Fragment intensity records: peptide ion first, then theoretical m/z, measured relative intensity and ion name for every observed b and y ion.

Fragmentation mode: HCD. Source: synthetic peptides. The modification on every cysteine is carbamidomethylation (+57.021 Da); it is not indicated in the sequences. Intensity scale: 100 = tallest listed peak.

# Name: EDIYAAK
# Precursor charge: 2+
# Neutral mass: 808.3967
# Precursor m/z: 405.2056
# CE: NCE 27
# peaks
  Mz=147.11 i=32.0 annotation=y(1)
  Mz=218.15 i=43.0 annotation=y(2)
  Mz=245.08 i=9.0 annotation=b(2)
  Mz=283.17 i=7.0 annotation=y(5) 2+
  Mz=289.19 i=81.0 annotation=y(3)
  Mz=452.25 i=100.0 annotation=y(4)
  Mz=565.33 i=26.0 annotation=y(5)
  Mz=680.36 i=11.0 annotation=y(6)

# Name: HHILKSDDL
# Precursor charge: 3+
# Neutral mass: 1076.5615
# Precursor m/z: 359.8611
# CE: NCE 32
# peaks
  Mz=132.10 i=31.0 annotation=y(1)
  Mz=138.07 i=7.0 annotation=b(2) 2+
  Mz=247.13 i=21.0 annotation=y(2)
  Mz=251.15 i=23.0 annotation=b(4) 2+
  Mz=275.13 i=100.0 annotation=b(2)
  Mz=315.20 i=4.0 annotation=b(5) 2+
  Mz=358.71 i=7.0 annotation=b(6) 2+
  Mz=388.21 i=45.0 annotation=b(3)
  Mz=416.23 i=10.0 annotation=b(7) 2+
  Mz=473.74 i=3.0 annotation=b(8) 2+
  Mz=501.29 i=23.0 annotation=b(4)
  Mz=577.28 i=9.0 annotation=y(5)
  Mz=629.39 i=4.0 annotation=b(5)
  Mz=690.37 i=3.0 annotation=y(6)

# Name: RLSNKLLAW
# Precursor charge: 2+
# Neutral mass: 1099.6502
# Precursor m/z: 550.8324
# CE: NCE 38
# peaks
  Mz=205.10 i=100.0 annotation=y(1)
  Mz=270.19 i=4.0 annotation=b(2)
  Mz=276.13 i=16.0 annotation=y(2)
  Mz=356.73 i=15.0 annotation=b(6) 2+
  Mz=357.22 i=7.0 annotation=b(3)
  Mz=413.27 i=6.0 annotation=b(7) 2+
  Mz=448.79 i=3.0 annotation=b(8) 2+
  Mz=471.27 i=9.0 annotation=b(4)
  Mz=599.36 i=28.0 annotation=b(5)
  Mz=712.45 i=17.0 annotation=b(6)
  Mz=825.53 i=9.0 annotation=b(7)
  Mz=896.57 i=4.0 annotation=b(8)